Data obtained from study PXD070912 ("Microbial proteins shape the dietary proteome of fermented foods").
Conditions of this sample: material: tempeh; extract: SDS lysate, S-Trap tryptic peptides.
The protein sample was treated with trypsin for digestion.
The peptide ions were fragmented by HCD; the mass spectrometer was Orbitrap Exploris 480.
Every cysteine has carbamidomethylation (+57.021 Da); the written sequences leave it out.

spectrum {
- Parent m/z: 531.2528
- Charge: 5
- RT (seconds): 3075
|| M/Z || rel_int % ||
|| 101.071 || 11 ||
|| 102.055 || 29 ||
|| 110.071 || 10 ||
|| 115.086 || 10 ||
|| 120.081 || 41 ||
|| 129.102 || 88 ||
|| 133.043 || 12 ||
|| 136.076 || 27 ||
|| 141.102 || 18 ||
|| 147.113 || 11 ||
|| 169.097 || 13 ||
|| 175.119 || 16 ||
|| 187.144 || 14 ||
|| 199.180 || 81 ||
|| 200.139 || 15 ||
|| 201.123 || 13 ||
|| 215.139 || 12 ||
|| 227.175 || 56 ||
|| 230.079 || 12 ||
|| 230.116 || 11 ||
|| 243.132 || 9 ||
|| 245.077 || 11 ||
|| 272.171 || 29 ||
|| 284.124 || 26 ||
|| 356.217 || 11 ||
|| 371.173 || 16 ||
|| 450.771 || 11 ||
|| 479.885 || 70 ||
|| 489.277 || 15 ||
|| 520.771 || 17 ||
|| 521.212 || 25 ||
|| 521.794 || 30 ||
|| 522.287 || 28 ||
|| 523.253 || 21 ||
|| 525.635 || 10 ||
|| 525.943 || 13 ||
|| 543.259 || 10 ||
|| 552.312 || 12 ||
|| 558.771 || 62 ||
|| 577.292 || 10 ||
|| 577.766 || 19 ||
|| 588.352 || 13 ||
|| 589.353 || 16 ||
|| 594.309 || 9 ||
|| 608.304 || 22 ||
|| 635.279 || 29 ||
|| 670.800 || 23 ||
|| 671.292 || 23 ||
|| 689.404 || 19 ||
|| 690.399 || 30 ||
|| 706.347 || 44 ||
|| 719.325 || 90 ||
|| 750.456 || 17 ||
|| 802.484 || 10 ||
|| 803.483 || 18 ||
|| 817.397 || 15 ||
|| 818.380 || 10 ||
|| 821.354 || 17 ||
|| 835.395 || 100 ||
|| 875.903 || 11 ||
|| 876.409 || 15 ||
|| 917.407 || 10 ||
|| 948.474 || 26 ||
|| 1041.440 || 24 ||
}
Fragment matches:
175.119,y1
577.292,y4
821.354,y6
1041.440,y8
577.766,y9++
635.279,y10++
670.800,y11++
719.325,y12++
479.885,y12+++
818.380,y22+++
200.139,b2
817.397,b8
523.253,b10++
558.771,b11++
608.304,b12++
284.124,internal PAD
102.055,immonium E
133.043,immonium C(cam)
136.076,immonium Y
Possible peptides:
#1 AKTSDAKDPMAVPADLGYDENCKR	99%
Mods: only the fixed ones | Molecular formula: C110H178N32O40S2 | Intensity explained: 35% | Bond coverage: 12 of 23 | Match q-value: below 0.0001 | Neutral mass: 2651.228 Da | Order taken from the database: A1-K2, T3-D8, P9-M10, G17-Y18, D19-E20, N21-K23